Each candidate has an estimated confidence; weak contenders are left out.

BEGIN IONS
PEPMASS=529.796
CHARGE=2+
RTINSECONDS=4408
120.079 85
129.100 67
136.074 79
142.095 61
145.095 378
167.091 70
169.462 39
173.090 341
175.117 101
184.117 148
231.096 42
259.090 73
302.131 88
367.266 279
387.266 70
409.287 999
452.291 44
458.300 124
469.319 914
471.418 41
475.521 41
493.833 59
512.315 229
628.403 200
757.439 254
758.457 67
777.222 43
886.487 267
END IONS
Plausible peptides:
#1 TAEEVAALVR: firm, 99%
Formula: C45H79N13O16
Calculated mass: 1057.5768 Da
Explained intensity: 39%
Bond coverage: 6 of 9
Precursor neutral mass: 1057.577 Da
Residues whose order the peaks leave open: T1-A2, V5-A6, L8-V9
Marked peaks: 175.12 y1; 387.27 y3; 458.30 y4; 628.40 y6; 757.44 y7; 886.49 y8; 173.09 b2; 302.13 b3; 512.32 y5-17; 145.10 a2

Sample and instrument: The study identifies Nicotiana benthamiana proteins that bind RNA fragments or signal sequences involved in selective small-RNA accumulation. RNA baits were used to trap interacting proteins, which were then identified by LC-MS/MS. Experimental condition: organism: Nicotiana benthamiana. Protein digestion was performed with trypsin. Peptides were fragmented with HCD and the spectra were recorded on Orbitrap Exploris 480.